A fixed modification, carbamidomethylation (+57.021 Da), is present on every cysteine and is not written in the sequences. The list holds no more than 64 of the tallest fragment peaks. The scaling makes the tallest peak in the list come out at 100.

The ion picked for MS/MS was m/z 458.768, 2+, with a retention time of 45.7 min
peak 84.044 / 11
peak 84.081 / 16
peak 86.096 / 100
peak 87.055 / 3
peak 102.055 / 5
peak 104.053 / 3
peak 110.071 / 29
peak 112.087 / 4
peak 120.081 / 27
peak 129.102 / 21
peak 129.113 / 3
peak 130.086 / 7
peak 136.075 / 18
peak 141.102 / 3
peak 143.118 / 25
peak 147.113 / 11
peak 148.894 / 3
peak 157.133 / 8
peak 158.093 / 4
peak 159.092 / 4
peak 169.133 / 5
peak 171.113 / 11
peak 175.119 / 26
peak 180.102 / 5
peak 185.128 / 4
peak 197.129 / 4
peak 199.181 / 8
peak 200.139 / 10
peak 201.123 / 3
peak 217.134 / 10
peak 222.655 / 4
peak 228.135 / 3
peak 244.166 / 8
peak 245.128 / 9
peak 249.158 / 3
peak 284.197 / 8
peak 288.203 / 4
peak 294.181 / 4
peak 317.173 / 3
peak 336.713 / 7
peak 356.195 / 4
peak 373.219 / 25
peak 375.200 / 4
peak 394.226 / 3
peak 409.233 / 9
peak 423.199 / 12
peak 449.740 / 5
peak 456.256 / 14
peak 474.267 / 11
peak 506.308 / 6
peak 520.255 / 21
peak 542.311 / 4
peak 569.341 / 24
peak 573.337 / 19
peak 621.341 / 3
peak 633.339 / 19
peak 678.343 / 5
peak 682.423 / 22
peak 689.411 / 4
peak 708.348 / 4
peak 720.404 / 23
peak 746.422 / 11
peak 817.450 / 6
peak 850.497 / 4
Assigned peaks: 175.119 y1 +R, 373.219 y3 +PT, 520.255 y4 +M[Oxidation], 633.339 y5 +L, 317.173 y5++, 746.422 y6 +L, 171.113 b2 +GL, 284.197 b3 +L, 158.093 y1-NH3, 356.195 y3-NH3, 456.256 y4-CH4SO, 569.341 y5-CH4SO, 682.423 y6-CH4SO, 143.118 a2, 86.096 imm L/I, 104.053 imm M, 112.087 imm R-NH3, 129.113 imm R
Assignment: GLLLM[Oxidation]PTR, very high, 99%
Modifications: oxidation on M5
Formula: C40H73N11O11S
Explained intensity: 47%
Bond coverage: 5 of 7
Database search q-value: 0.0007
Protein: ATP-dependent RNA helicase (TGME49_251480, S8EW15)
Organism: Toxoplasma gondii
Precursor neutral mass: 915.521 Da
Residues the ladder does not order: G1-L2, P6-T7

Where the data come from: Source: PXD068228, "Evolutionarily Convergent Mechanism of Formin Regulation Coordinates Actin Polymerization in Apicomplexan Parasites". The sample was sourced from Toxoplasma gondii ME49. Experimental condition: strain: ME49; extract: in-gel tryptic digest. Proteolytic enzyme: trypsin. The instrument used was Orbitrap Eclipse.